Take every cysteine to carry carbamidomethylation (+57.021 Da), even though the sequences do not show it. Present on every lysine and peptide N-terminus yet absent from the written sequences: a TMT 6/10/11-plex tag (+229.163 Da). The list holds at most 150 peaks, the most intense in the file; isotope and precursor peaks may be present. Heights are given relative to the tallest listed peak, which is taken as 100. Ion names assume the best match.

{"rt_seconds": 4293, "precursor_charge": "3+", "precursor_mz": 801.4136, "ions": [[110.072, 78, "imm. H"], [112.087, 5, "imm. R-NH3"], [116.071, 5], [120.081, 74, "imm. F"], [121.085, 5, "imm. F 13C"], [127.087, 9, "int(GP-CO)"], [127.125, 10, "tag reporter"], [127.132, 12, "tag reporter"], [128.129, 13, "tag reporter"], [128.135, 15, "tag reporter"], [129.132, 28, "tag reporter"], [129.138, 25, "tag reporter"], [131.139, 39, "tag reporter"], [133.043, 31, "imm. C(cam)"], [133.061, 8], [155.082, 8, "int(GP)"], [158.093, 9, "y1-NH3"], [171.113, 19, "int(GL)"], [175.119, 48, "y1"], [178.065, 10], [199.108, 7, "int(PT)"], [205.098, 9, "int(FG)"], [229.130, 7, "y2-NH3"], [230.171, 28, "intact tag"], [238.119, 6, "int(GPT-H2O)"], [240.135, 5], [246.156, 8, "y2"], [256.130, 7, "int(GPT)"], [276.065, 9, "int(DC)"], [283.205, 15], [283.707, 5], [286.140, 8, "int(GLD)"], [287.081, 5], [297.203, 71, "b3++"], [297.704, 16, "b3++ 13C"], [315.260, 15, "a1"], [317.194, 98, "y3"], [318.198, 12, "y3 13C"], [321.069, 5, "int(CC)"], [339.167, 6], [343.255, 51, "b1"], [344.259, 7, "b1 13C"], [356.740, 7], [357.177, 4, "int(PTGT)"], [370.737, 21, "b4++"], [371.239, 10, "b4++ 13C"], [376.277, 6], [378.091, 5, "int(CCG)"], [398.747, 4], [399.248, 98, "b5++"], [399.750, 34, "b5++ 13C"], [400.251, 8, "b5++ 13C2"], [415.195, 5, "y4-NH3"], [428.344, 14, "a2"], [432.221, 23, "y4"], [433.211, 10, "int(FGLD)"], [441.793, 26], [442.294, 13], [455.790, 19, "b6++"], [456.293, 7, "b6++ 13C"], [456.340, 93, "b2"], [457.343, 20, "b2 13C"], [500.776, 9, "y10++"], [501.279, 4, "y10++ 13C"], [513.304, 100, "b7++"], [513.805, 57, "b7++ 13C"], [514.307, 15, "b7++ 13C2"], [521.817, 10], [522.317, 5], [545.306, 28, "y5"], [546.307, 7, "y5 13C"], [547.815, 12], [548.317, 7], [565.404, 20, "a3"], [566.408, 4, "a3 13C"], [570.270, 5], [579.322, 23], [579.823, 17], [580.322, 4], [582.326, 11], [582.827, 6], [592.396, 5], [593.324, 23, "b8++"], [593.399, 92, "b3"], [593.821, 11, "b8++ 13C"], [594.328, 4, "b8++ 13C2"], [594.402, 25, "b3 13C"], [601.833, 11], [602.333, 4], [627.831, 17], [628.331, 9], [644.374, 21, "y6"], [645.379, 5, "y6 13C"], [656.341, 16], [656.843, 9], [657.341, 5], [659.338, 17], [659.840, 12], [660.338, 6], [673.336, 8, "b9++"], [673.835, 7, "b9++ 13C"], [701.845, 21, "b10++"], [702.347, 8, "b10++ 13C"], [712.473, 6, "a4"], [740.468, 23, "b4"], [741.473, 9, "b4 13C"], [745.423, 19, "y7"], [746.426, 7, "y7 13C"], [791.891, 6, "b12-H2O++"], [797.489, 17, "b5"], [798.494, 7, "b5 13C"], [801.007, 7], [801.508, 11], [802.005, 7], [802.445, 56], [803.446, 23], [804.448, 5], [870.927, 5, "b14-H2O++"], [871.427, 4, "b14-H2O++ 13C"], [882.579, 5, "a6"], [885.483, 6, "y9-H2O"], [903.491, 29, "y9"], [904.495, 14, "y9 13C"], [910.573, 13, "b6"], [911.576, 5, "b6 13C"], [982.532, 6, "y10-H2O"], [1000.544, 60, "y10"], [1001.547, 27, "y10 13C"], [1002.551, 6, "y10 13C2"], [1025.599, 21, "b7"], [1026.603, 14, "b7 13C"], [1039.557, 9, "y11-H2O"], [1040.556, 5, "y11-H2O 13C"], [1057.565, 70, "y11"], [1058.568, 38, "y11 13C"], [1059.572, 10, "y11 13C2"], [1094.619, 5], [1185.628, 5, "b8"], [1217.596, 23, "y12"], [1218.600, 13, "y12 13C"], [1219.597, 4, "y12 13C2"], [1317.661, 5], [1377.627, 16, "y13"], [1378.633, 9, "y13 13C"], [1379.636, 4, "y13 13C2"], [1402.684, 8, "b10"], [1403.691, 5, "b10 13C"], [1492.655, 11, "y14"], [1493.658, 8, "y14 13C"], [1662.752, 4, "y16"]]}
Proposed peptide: LIHFGLDCCGPTGTVIDAAR
Assignment confidence: 99%
PTMs: only the fixed ones | Calculated monoisotopic mass: 2401.2085 Da | Precursor error: +4.3 ppm | Explained intensity: 83% | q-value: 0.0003 | From protein: Tetraspanin (LOC100690342, I3JUF0) | Position in protein: 145-164 | Protein's organism: Oreochromis niloticus | Precursor neutral mass: 2401.219 Da | Residues whose order the peaks leave open: T12-G13

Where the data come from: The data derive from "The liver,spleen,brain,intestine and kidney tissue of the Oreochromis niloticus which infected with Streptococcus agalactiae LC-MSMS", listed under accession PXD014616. The specimen is from Oreochromis niloticus niloticus. Conditions of this sample: fraction: 5. The proteins were cleaved with trypsin. Instrument used: Q Exactive. Fragmentation used: HCD.